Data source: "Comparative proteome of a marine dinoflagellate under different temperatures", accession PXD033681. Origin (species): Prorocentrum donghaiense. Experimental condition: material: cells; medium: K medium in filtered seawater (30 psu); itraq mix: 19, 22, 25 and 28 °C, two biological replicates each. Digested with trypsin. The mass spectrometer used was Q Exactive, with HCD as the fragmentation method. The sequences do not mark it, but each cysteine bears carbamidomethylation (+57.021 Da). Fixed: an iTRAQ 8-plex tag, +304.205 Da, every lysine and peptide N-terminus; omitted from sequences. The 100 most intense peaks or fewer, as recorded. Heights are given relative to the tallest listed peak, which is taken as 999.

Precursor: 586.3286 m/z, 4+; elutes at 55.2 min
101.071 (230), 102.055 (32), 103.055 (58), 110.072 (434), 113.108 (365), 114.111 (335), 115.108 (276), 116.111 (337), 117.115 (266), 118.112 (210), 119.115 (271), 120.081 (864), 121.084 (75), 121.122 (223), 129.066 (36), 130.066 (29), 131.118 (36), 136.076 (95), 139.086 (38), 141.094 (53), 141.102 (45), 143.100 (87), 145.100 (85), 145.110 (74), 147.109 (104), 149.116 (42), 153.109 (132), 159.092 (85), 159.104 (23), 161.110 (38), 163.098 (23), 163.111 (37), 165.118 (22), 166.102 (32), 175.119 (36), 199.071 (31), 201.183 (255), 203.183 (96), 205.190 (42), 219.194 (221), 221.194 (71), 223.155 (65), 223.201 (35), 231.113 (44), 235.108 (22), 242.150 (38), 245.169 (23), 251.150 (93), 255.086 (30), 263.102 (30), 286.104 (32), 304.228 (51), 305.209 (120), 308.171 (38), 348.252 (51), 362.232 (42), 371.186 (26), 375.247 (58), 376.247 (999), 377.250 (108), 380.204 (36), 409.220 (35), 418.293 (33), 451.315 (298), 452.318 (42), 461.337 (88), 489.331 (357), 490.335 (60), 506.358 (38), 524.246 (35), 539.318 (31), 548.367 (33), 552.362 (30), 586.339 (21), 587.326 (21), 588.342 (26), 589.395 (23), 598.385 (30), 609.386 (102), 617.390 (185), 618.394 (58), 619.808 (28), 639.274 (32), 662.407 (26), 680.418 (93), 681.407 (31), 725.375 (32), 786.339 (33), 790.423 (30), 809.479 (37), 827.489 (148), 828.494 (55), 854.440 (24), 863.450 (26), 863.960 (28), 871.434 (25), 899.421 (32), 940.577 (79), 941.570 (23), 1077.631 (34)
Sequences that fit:
1. ALQFDDTGLHLFAGTK - 0.99
Calculated mass: 2341.2892 Da | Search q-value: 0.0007 | Residues whose order the peaks leave open: F4-L9
Ion assignments: 101.07 -> imm Q, 110.07 -> imm H, 113.11 -> tag reporter, 114.11 -> tag reporter, 115.11 -> tag reporter, 116.11 -> tag reporter, 117.12 -> tag reporter, 118.11 -> tag reporter, 119.12 -> tag reporter, 121.12 -> tag reporter, 129.07 -> int(AG), 223.16 -> int(LH-CO), 235.11 -> int(FD-CO), 242.15 -> int(LQ), 251.15 -> int(LH), 263.10 -> int(FD), 305.21 -> cleaved tag, 308.17 -> int(GLH), 348.25 -> a1, 376.25 -> b1, 377.25 -> b1+i, 409.22 -> int(TGLH), 451.32 -> y1, 452.32 -> y1+i, 461.34 -> a2, 489.33 -> b2, 490.34 -> b2+i, 539.32 -> y7²⁺, 552.36 -> y2, 589.40 -> a3, 609.39 -> y3, 617.39 -> b3, 618.39 -> b3+i, 662.41 -> y4-H2O, 680.42 -> y4, 809.48 -> y5-H2O, 827.49 -> y5, 828.49 -> y5+i, 854.44 -> y13-H2O²⁺, 863.45 -> y13²⁺, 940.58 -> y6, 1077.63 -> y7